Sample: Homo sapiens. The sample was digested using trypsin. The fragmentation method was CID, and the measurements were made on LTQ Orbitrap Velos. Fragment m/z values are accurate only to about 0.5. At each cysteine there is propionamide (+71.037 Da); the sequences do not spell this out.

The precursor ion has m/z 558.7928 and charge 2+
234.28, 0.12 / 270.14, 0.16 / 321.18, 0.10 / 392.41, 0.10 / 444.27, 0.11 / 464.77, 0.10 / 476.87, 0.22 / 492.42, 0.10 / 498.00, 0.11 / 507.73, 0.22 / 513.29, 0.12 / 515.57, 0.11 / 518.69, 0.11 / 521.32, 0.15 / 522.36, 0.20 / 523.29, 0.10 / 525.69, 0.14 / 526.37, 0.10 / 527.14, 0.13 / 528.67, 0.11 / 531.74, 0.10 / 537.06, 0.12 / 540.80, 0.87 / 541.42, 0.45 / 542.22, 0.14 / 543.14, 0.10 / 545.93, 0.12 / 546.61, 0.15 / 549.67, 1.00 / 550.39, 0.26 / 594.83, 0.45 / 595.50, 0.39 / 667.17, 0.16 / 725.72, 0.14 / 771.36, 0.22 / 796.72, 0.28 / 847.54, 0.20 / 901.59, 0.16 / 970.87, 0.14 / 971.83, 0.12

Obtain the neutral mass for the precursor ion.
1115.571 Da, obtained as 2 × (m/z − 1.00728).

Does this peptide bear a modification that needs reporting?
The answer is no.

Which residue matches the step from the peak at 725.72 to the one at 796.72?
The observed gap, 71.00, agrees with the residue mass of alanine (A), 71.04.

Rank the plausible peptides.
RIPWTAASSQ, 95%

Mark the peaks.
549.67 is parent-H2O^2+ | 796.72 is b7 | 847.54 is y8 | 525.69 is a4 | 725.72 is b6 | 970.87 is b9 | 234.28 is y2 | 321.18 is y3 | 392.41 is y4

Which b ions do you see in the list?
b6, b7 and b9.

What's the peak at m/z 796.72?
The signal at m/z 796.72 is annotated b7: the first 7 residues (RIPWTAA), charge 1+.

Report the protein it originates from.
SRA stem-loop-interacting RNA-binding protein, mitochondrial (SLIRP, Q9GZT3), residues 25 to 34.

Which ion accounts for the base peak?
mz=549.67; ion=parent-H2O^2+; description=the whole peptide after loss of water